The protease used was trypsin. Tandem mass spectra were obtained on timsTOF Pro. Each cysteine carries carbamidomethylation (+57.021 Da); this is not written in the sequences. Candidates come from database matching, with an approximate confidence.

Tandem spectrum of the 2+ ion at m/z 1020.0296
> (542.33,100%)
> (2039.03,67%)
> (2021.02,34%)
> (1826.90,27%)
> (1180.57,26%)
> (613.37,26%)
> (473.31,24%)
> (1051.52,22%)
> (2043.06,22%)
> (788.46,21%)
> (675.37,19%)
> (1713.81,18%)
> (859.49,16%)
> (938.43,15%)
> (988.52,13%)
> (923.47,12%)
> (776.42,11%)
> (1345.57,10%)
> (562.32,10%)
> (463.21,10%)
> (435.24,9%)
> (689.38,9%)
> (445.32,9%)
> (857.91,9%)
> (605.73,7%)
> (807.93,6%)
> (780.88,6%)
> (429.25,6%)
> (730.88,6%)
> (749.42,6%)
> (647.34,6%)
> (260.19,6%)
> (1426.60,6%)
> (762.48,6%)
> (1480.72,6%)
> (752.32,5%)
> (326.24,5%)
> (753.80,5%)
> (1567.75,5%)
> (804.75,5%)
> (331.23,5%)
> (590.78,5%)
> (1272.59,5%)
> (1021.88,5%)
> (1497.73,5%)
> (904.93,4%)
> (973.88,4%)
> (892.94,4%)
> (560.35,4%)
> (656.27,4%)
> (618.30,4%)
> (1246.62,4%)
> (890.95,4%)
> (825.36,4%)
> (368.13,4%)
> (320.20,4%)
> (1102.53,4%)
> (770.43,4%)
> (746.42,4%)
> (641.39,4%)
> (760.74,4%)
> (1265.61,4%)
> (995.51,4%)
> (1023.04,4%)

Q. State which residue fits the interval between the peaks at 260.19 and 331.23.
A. Difference 71.04, in line with alanine (A) (residue mass 71.04).

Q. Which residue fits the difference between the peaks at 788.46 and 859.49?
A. The difference is 71.03, which corresponds to alanine (A), residue mass 71.04.

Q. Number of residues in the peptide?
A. Length: 18 residues.

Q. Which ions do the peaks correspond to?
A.
y2	260.19
y3	331.23
y5	542.33
y6	613.37
y7	776.42
y8	923.47
y9	1051.52
y10	1180.57
y10++	590.78
y15	1713.81
y16	1826.90
b3	326.24
b4	473.31
b5	560.35
b6	675.37
b7	788.46
b8	859.49
b9	988.52
b13	1497.73
y16-H2O++	904.93
b11-NH3	1246.62
b13-NH3	1480.72
a4	445.32

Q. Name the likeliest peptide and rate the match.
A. IVIFSDLAEQM(+15.99)YAPNAIK
Estimated probability: 99%
Other possibilities: none

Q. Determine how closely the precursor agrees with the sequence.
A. With a calculated m/z of 1020.0295, the error comes to +0.1 ppm.

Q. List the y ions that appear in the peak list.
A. y2, y3, y5, y6, y7, y8, y9, y10, y15 and y16.

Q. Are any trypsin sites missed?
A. Missed sites: 0.